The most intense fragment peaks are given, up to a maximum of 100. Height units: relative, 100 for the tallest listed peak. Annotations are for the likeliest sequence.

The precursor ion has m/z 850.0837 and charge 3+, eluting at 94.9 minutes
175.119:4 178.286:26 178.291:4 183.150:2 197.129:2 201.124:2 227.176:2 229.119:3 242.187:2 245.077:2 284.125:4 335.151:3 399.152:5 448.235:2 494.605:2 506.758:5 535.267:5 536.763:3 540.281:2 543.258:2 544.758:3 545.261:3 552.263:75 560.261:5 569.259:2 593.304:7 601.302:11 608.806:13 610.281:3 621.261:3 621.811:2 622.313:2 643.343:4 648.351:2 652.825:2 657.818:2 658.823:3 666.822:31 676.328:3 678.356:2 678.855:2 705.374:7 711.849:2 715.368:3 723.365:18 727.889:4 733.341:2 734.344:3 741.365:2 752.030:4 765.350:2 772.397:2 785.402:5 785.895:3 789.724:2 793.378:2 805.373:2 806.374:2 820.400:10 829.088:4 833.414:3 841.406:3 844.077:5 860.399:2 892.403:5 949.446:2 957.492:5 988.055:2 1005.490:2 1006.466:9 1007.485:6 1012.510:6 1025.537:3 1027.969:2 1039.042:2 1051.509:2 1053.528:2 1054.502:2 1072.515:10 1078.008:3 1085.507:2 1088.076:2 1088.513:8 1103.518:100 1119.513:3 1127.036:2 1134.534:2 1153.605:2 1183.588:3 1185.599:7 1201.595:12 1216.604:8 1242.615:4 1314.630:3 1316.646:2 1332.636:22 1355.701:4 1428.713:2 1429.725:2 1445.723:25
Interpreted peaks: 175.12 = y1, 335.15 = y2, 448.24 = y3, 535.27 = y4, 648.35 = y5, 705.37 = y6, 820.40 = y7, 949.45 = y8, 1006.47 = y9, 1103.52 = y10, 552.26 = y10++, 1216.60 = y11, 608.81 = y11++, 860.40 = b7, 1088.51 = b9, 544.76 = b9++, 1201.60 = b10, 601.30 = b10++, 1332.64 = b11, 666.82 = b11++, 1445.72 = b12, 723.37 = b12++, 1007.49 = b18++, 1085.51 = y10-H2O, 543.26 = y10-H2O++, 1183.59 = b10-H2O, 1314.63 = b11-H2O, 657.82 = b11-H2O++, 844.08 = parent-H2O+++, 201.12 = LS internal, 229.12 = LD internal, 245.08 = ED internal, 284.13 = PGE internal, 399.15 = PGED internal, 569.26 = PGEDGL internal, 545.26 = b9++ M+1
Proposed sequence: ESFHLM(ox)VLDLMLPGEDGLSIC(cam)R (fairly confident); or ESFHLMVLDLM(ox)LPGEDGLSIC(cam)R (doubtful)
The peaks do not settle the modification site.
PTMs: oxidation on M6 and carbamidomethylation on C21; Backbone bonds with an ion: 14 of 21; Protein's organism: Escherichia coli; Observed mass: 2547.229 Da; Residues whose order the peaks leave open: E1-V7, L8-D9

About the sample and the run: In terms of species, the sample is from Escherichia coli. Experimental condition: fraction: peptide SEC fraction 7. Digested with trypsin. Fragment spectra were generated by HCD and measured on Orbitrap Fusion Lumos.